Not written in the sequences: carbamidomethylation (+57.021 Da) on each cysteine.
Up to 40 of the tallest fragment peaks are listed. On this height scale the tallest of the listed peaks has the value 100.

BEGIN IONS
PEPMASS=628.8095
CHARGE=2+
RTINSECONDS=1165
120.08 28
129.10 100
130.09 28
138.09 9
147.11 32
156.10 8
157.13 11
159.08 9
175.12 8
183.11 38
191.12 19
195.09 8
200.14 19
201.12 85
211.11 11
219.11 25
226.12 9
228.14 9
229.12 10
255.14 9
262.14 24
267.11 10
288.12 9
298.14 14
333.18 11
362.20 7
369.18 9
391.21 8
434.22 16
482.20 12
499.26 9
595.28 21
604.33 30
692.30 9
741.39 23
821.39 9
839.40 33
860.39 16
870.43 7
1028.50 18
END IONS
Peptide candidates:
  EVSAEHGLTADK	0.99
Mods: none | Elemental formula: C52H85N15O21 | Precursor mass error: +0.0 ppm | Share of listed intensity explained: 60% | Cleavages seen: 8 of 11 | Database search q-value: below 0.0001 | Source protein: Acetyltransferase (PMI3461, B4F2M8) | Residues whose order the peaks leave open: E1-V2, S3-A4, G7-L8
Fragment assignments: 129.10 y1-H2O | 130.09 y1-NH3 | 147.11 y1 | 159.08 int SA | 195.09 int HG | 201.12 a2 | 211.11 b2-H2O | 229.12 b2 | 262.14 y2 | 267.11 int EH | 288.12 int SAE | 298.14 b3-H2O | 333.18 y3 | 369.18 b4-H2O | 434.22 y4 | 604.33 y6 | 692.30 b7-H2O | 741.39 y7 | 870.43 y8 | 1028.50 y10

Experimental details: Species listed for the study: Candida albicans and Proteus mirabilis HI4320. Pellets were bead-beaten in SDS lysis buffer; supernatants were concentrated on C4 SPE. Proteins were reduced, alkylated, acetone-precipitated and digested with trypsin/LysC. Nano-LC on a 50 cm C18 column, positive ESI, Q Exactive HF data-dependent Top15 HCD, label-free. Protease for the digest: trypsin. Acquisition instrument: Q Exactive HF.